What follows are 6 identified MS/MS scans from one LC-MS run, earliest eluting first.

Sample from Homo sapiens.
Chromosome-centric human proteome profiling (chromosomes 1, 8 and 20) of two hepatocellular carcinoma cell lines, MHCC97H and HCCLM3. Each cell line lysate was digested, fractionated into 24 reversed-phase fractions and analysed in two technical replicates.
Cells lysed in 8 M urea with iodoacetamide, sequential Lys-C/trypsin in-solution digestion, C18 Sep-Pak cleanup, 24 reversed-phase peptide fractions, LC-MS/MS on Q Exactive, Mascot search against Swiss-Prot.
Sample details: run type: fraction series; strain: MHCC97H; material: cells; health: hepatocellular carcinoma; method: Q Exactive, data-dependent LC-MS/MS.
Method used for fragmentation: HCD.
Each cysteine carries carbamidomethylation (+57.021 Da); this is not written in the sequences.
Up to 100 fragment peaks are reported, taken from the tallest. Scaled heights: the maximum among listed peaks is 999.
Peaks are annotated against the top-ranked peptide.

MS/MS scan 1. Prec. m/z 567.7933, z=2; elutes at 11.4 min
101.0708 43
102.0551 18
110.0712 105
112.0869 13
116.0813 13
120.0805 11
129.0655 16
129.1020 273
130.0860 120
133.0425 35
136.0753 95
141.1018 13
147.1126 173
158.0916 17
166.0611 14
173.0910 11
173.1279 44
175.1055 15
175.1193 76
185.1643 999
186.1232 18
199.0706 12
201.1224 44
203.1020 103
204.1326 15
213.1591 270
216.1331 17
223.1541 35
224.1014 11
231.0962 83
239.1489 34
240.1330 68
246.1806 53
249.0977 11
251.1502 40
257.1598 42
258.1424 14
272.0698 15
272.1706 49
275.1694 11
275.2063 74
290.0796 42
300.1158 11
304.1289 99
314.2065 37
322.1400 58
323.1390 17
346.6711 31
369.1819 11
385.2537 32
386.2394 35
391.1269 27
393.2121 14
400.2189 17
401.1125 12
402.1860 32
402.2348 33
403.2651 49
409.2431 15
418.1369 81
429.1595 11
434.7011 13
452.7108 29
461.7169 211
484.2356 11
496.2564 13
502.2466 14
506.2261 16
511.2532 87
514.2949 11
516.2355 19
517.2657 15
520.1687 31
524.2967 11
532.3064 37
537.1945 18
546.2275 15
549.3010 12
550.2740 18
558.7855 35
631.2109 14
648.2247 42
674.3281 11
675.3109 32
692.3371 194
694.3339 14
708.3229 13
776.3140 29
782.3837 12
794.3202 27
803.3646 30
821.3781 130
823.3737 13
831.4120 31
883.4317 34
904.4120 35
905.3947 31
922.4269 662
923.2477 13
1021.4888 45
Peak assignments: 147.1126 is y1, 275.2063 is y2, 403.2651 is y3, 532.3064 is y4, 692.3371 is y5, 346.6711 is y5 2+, 821.3781 is y6, 922.4269 is y7, 461.7169 is y7 2+, 1021.4888 is y8, 511.2532 is y8 2+, 213.1591 is b2, 314.2065 is b3, 129.1020 is y1-H2O, 130.0860 is y1-NH3, 385.2537 is y3-H2O, 386.2394 is y3-NH3, 514.2949 is y4-H2O, 258.1424 is y4-NH3 2+, 674.3281 is y5-H2O, 675.3109 is y5-NH3, 803.3646 is y6-H2O, 402.1860 is y6-H2O 2+, 904.4120 is y7-H2O, 905.3947 is y7-NH3, 452.7108 is y7-H2O 2+, 502.2466 is y8-H2O 2+, 185.1643 is a2, 558.7855 is parent-H2O 2+, 173.1279 is internal VT-CO, 201.1224 is internal VT, 203.1020 is internal TE-CO, 231.0962 is internal TE, 257.1598 is internal QK, 272.0698 is internal EC-H2O, 290.0796 is internal EC, 391.1269 is internal TEC, 418.1369 is internal CEQ, 520.1687 is internal TECE, 101.0708 is imm Q, 102.0551 is imm E, 133.0425 is imm C(cam)
ID: LVTECEQKK
Estimated probability: 0.99
Modifications: only the fixed ones | Elemental formula: C47H83N13O17S | Calculated monoisotopic mass: 1133.5751 Da | Explained intensity: 75% | Measured neutral mass: 1133.572 Da

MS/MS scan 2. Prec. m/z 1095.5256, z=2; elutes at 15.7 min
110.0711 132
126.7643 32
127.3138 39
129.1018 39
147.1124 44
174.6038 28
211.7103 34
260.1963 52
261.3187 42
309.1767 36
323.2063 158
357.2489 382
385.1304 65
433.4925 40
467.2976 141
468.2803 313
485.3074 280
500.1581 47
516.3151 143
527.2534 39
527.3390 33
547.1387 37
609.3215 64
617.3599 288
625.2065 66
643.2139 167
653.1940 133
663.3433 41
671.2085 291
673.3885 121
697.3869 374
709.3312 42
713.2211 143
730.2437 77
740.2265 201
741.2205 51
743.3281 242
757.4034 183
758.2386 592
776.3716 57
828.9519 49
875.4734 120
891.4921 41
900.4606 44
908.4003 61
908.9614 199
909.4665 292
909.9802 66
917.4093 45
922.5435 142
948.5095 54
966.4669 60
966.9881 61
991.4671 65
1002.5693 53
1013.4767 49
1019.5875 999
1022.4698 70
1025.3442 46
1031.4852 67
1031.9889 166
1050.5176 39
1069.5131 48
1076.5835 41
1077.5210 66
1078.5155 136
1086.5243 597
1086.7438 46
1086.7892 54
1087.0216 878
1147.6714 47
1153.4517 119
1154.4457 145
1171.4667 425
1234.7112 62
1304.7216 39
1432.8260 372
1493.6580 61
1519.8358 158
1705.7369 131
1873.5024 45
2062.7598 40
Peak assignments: 147.1124 is y1, 260.1963 is y2, 357.2489 is y3, 485.3074 is y4, 697.3869 is y6, 922.5435 is y8, 1019.5875 is y9, 1147.6714 is y10, 1234.7112 is y11, 1432.8260 is y13, 1519.8358 is y14, 828.9519 is y15 2+, 908.9614 is y16 2+, 966.4669 is y17 2+, 671.2085 is b5, 758.2386 is b6, 1171.4667 is b10, 1493.6580 is b13, 1705.7369 is b15, 917.4093 is b16 2+, 1022.4698 is b18 2+, 129.1018 is y1-H2O, 467.2976 is y4-H2O, 468.2803 is y4-NH3, 1002.5693 is y9-NH3, 900.4606 is y16-NH3 2+, 653.1940 is b5-H2O, 740.2265 is b6-H2O, 1025.3442 is b9-H2O, 1153.4517 is b10-H2O, 1154.4457 is b10-NH3, 908.4003 is b16-H2O 2+, 1013.4767 is b18-H2O 2+, 643.2139 is a5, 730.2437 is a6, 1086.5243 is parent-H2O 2+, 1087.0216 is parent-NH3 2+, 323.2063 is internal KPP, 385.1304 is internal CHS, 500.1581 is internal DCHS, 663.3433 is internal PPKPDQ, 110.0711 is imm H, 909.4665 is y16 2+ 13C
ID: EEDCHSPTSKPPKPDQPLK
Estimated probability: 0.99
Modifications: only the fixed ones | Elemental formula: C93H148N26O33S | Calculated monoisotopic mass: 2189.0423 Da | Explained intensity: 75% | Measured neutral mass: 2189.037 Da

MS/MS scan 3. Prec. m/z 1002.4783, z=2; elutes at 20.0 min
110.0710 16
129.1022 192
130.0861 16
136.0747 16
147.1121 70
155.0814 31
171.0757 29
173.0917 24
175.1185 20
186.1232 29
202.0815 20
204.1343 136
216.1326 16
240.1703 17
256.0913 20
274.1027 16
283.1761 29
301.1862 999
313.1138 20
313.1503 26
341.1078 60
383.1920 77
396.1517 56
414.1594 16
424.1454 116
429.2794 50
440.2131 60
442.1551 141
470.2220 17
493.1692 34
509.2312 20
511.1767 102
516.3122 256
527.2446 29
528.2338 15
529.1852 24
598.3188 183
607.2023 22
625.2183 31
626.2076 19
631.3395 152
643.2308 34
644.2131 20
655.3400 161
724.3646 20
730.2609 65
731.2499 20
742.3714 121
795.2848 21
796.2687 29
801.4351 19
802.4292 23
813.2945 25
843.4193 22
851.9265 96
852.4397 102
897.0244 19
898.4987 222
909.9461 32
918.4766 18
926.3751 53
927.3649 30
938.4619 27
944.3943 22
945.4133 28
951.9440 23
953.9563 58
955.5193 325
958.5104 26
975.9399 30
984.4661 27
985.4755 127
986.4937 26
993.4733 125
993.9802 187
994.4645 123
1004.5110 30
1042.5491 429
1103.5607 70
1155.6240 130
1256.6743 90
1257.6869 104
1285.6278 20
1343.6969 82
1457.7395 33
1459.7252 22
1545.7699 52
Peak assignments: 147.1121 is y1, 204.1343 is y2, 301.1862 is y3, 429.2794 is y4, 516.3122 is y5, 631.3395 is y6, 801.4351 is y8, 898.4987 is y9, 955.5193 is y10, 1042.5491 is y11, 1155.6240 is y12, 1256.6743 is y13, 1343.6969 is y14, 1457.7395 is y15, 851.9265 is y18 2+, 129.1022 is y1-H2O, 130.0861 is y1-NH3, 186.1232 is y2-H2O, 283.1761 is y3-H2O, 843.4193 is y18-NH3 2+, 341.1078 is b4-H2O, 442.1551 is b5-H2O, 529.1852 is b6-H2O, 643.2308 is b7-H2O, 644.2131 is b7-NH3, 730.2609 is b8-H2O, 731.2499 is b8-NH3, 944.3943 is b10-H2O, 274.1027 is a3, 993.4733 is parent-H2O 2+, 993.9802 is parent-NH3 2+, 155.0814 is internal GP, 202.0815 is internal SN, 216.1326 is internal SK, 383.1920 is internal PGLD, 470.2220 is internal PGLDS, 598.3188 is internal PGLDSK, 1257.6869 is y13 13C
ID: EGN(deam)GTSNSTLSGPGLDSKPGK
Estimated probability: 0.99
Modifications: deamidation on N3 | Elemental formula: C81H134N24O35 | Calculated monoisotopic mass: 2002.9443 Da | Explained intensity: 69% | Measured neutral mass: 2002.942 Da

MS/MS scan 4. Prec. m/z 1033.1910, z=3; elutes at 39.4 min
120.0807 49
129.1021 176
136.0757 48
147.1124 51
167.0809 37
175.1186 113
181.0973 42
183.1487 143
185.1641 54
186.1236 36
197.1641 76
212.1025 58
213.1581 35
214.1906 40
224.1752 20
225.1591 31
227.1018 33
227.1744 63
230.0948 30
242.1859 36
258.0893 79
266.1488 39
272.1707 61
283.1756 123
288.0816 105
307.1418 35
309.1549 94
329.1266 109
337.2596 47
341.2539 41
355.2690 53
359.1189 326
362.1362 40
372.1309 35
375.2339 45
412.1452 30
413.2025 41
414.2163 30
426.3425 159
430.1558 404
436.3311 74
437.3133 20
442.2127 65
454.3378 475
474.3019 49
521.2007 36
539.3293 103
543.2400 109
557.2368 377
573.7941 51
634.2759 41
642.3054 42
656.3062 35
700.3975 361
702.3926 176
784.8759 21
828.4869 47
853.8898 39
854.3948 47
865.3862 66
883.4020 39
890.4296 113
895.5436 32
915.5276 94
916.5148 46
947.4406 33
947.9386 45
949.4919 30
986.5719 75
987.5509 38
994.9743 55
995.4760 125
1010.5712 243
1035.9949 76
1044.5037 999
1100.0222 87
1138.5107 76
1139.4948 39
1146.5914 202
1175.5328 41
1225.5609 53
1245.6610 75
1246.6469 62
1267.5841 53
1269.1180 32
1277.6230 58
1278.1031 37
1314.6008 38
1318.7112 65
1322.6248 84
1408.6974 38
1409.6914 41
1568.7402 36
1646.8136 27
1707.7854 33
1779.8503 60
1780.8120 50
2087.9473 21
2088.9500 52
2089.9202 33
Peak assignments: 175.1186 is y1, 375.2339 is y3, 474.3019 is y4, 700.3975 is y6, 828.4869 is y7, 915.5276 is y8, 986.5719 is y9, 1146.5914 is y10, 573.7941 is y10 2+, 1245.6610 is y11, 1568.7402 is y13, 784.8759 is y13 2+, 1779.8503 is y15, 890.4296 is y15 2+, 947.4406 is y16 2+, 1044.5037 is y18 2+, 1322.6248 is y23 2+, 242.1859 is b2, 355.2690 is b3, 454.3378 is b4, 895.5436 is b8, 1010.5712 is b9, 1318.7112 is b12, 1035.9949 is y18-NH3 2+, 224.1752 is b2-H2O, 225.1591 is b2-NH3, 337.2596 is b3-H2O, 436.3311 is b4-H2O, 437.3133 is b4-NH3, 214.1906 is a2, 426.3425 is a4, 185.1641 is internal LV-CO, 212.1025 is internal PN, 213.1581 is internal LV, 227.1018 is internal PE, 227.1744 is internal LL, 230.0948 is internal PC-CO, 258.0893 is internal PC, 309.1549 is internal PPN, 329.1266 is internal PCA, 372.1309 is internal PNC, 442.2127 is internal PCAL, 557.2368 is internal PCALD, 136.0757 is imm Y, 947.9386 is y16 2+ 13C
ID: KLLVPCALDPPNPNCYVCASKPEVTVR
Estimated probability: 0.99
Modifications: only the fixed ones | Elemental formula: C135H221N37O40S3 | Calculated monoisotopic mass: 3096.5559 Da | Explained intensity: 57% | Measured neutral mass: 3096.551 Da

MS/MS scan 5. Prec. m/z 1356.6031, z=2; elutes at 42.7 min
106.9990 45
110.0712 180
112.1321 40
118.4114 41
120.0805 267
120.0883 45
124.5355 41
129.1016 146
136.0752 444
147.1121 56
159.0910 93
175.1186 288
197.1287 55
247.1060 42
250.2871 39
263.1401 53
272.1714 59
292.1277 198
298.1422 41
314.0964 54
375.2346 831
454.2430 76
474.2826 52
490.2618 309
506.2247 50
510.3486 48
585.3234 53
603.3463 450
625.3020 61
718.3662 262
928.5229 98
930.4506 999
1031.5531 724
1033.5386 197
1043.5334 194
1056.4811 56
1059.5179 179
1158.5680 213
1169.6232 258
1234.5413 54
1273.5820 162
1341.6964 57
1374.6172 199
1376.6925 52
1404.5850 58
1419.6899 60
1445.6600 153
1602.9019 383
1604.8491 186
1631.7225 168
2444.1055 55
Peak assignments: 175.1186 is y1, 375.2346 is y3, 490.2618 is y4, 603.3463 is y5, 718.3662 is y6, 930.4506 is y8, 1043.5334 is y9, 1158.5680 is y10, 1273.5820 is y11, 1374.6172 is y12, 1445.6600 is y13, 1631.7225 is y14, 292.1277 is b3, 506.2247 is b5, 263.1401 is internal YV, 120.0805 is imm F, 136.0752 is imm Y, 159.0910 is imm W
ID: AGYVDFENGQWATDDIPDDLN(deam)SIR
Estimated probability: 0.99
Modifications: deamidation on N21 | Elemental formula: C118H170N30O44 | Calculated monoisotopic mass: 2711.1987 Da | Explained intensity: 60% | Measured neutral mass: 2711.192 Da

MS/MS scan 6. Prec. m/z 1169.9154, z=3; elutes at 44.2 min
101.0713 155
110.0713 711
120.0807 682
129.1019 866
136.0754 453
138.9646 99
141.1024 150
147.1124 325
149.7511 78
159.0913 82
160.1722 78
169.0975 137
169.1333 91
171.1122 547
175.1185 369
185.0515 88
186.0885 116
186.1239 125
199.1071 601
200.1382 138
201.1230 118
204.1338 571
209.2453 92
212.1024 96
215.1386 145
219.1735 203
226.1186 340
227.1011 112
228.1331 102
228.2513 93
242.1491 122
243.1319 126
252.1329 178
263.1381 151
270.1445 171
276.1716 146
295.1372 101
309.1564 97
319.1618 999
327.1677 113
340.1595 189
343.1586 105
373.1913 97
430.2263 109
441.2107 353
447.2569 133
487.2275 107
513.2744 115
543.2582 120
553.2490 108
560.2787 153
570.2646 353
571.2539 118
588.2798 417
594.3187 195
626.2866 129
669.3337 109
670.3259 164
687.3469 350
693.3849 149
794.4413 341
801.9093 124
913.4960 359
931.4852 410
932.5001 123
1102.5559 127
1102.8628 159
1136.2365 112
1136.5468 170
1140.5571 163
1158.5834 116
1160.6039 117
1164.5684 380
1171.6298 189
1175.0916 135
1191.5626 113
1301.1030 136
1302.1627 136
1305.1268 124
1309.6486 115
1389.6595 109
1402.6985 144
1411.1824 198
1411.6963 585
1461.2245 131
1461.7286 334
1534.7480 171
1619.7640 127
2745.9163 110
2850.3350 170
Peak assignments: 147.1124 is y1, 204.1338 is y2, 319.1618 is y3, 447.2569 is y4, 594.3187 is y5, 693.3849 is y6, 794.4413 is y7, 931.4852 is y8, 1175.0916 is y21 2+, 1411.1824 is y25 2+, 1136.2365 is y31 3+, 199.1071 is b2, 270.1445 is b3, 327.1677 is b4, 441.2107 is b5, 588.2798 is b6, 687.3469 is b7, 129.1019 is y1-H2O, 186.1239 is y2-H2O, 430.2263 is y4-NH3, 913.4960 is y8-H2O, 801.9093 is y14-H2O 2+, 1402.6985 is y25-NH3 2+, 252.1329 is b3-H2O, 309.1564 is b4-H2O, 570.2646 is b6-H2O, 571.2539 is b6-NH3, 669.3337 is b7-H2O, 670.3259 is b7-NH3, 171.1122 is a2, 242.1491 is a3, 560.2787 is a6, 141.1024 is internal PA-CO, 169.0975 is internal PA, 186.0885 is internal GQ, 201.1230 is internal VT, 215.1386 is internal TL, 226.1186 is internal PAG, 243.1319 is internal LE, 276.1716 is internal FK, 340.1595 is internal PAGN, 487.2275 is internal PAGNF, 101.0713 is imm Q, 110.0713 is imm H, 120.0807 is imm F, 136.0754 is imm Y, 1411.6963 is y25 2+ 13C
ID: TPAGNFVTLEEGKGDLEEYGQDLLHTVFKN(deam)GK
Estimated probability: 0.90
Modifications: deamidation on N30 | Elemental formula: C156H239N39O53 | Calculated monoisotopic mass: 3506.7205 Da | Explained intensity: 69% | Measured neutral mass: 3506.724 Da